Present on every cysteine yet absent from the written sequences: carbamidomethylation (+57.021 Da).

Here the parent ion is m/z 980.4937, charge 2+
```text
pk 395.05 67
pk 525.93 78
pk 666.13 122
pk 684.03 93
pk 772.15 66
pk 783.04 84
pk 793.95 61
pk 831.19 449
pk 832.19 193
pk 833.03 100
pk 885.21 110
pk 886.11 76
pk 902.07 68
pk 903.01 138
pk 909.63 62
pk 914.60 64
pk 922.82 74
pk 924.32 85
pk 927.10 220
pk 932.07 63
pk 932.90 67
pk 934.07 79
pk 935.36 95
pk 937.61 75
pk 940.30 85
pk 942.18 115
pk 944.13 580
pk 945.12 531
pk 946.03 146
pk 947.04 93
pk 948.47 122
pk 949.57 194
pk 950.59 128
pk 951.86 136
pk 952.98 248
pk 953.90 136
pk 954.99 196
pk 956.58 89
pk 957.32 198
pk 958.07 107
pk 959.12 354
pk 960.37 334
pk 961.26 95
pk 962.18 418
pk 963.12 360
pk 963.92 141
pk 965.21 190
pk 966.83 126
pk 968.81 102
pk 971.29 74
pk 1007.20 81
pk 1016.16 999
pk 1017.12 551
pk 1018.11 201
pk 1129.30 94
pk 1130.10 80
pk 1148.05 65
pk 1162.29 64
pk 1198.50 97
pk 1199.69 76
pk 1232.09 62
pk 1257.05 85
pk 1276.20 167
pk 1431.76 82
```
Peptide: (pyro)-QLAVMSAFLGPDQLETEK (0.90)
PTMs: cyclisation to pyroglutamate on the N-terminus; Molecular formula: C87H138N20O29S; Theoretical neutral mass: 1958.9659 Da; Precursor mass error: +3.5 ppm; Order not shown by the fragments: Q1-V4, S6-A7, P11-K18
What each peak is:
959.12	y8
1016.16	y9
1129.30	y10
1276.20	y11
783.04	y14 2+
395.05	b4
525.93	b5
684.03	b7
831.19	b8
944.13	b9
942.18	y8-NH3
666.13	b7-H2O
927.10	b9-NH3
971.29	prec-H2O 2+
832.19	b8 isotope
1017.12	y9 isotope

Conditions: Digestion of the proteins employed trypsin. Method used for fragmentation: CID. MS2 resolution: low (0.5 m/z tolerance).